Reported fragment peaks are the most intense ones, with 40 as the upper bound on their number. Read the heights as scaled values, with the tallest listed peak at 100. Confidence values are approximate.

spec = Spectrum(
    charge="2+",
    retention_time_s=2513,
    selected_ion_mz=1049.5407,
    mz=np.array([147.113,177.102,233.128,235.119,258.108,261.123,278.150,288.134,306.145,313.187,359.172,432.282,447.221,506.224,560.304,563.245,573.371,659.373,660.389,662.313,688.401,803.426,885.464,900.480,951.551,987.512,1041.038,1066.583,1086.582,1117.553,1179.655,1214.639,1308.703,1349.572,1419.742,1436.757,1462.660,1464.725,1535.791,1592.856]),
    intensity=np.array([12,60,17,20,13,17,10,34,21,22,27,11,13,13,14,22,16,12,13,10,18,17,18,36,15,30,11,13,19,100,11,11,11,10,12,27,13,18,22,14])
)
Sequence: [+57.0215]-FTAEGVQEIDYKDIATLK [0.70]; or another sequence or form [0.30]
Peaks accounted for: y1 = 147.113, y4 = 432.282, y6 = 660.389, y8 = 951.551, y9 = 1066.583, y10 = 1179.655, y11 = 1308.703, y12 = 1436.757, y14 = 1592.856, b2 = 306.145, b4 = 506.224, b5 = 563.245, b6 = 662.313, y12-NH3 = 1419.742, b2-H2O = 288.134, b3-H2O = 359.172, a1 = 177.102, a2 = 278.150, internal QE = 258.108

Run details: The protease used was trypsin. MS/MS fragmentation: HCD.